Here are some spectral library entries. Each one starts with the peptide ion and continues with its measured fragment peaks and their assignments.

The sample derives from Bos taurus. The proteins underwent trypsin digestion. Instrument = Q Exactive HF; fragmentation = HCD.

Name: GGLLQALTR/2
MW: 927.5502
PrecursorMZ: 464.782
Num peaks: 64
110.071 48
120.081 92
129.101 68
130.064 25
136.076 44
143.117 28
147.065 39
147.112 40
149.046 126
149.059 31
150.046 30
151.041 47
155.081 41
158.091 24 y1-NH3
167.055 43
175.119 182 y1
183.111 25
183.149 21
185.129 24
187.109 25
199.181 40
201.125 21
204.135 20
207.113 34
223.065 42
225.042 33
227.042 33
227.499 33
228.134 232 b3
242.153 42
259.140 42 y2-NH3
270.109 172
276.165 60 y2
285.673 24 y5-H2O^2
288.203 20
313.225 25
325.982 19
326.985 32
341.019 148
341.179 58
342.017 178
343.016 838
347.206 48
356.191 21
359.027 154
360.030 199
361.026 999
369.175 49
389.249 70 y3
416.275 20
431.086 508
443.260 29 y4-NH3
447.122 45
460.287 394 y4
559.354 145
570.334 54 y5-H2O
571.320 107 y5-NH3
588.345 481 y5
632.867 26
658.420 105
701.430 286 y6
773.453 58
830.470 269
900.479 27
Match confidence: firm, 99%

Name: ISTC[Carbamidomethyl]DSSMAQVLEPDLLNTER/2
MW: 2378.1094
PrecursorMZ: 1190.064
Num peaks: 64
129.101 88
132.292 91
133.042 73 immonium C(cam)
136.075 74
138.055 174
168.064 107
175.119 222 y1
186.076 67
201.124 87 b2
204.086 251
227.103 65 int EP
227.472 66
227.503 122
233.127 69
261.123 79
389.247 73
390.163 116
391.229 145
405.209 69 y3
461.202 64
464.141 66 int STC[Carbamidomethyl]D
482.259 134
519.247 90 y4
595.323 116
596.343 60
632.338 473 y5
672.398 70
678.379 113
735.249 62
745.424 214 y6
746.418 92
807.429 71
808.418 108
860.447 62 y7
943.517 175
944.524 222
957.497 999 y8
959.489 60
1081.443 84 b10
1086.540 429 y9
1110.560 99
1111.546 129
1126.494 69
1146.545 138
1162.506 68
1172.564 181
1180.501 75 b11
1181.555 121 parent-NH3^2
1199.625 591 y10
1275.617 72
1285.621 122
1298.698 347 y11
1374.656 69
1375.684 122
1409.718 103 y12-NH3
1426.755 246 y12
1497.786 362 y13
1521.723 101
1588.784 65
1628.829 117 y14
1629.802 97
1701.858 69
1715.839 93 y15
1802.883 72 y16
Match confidence: firm, 99%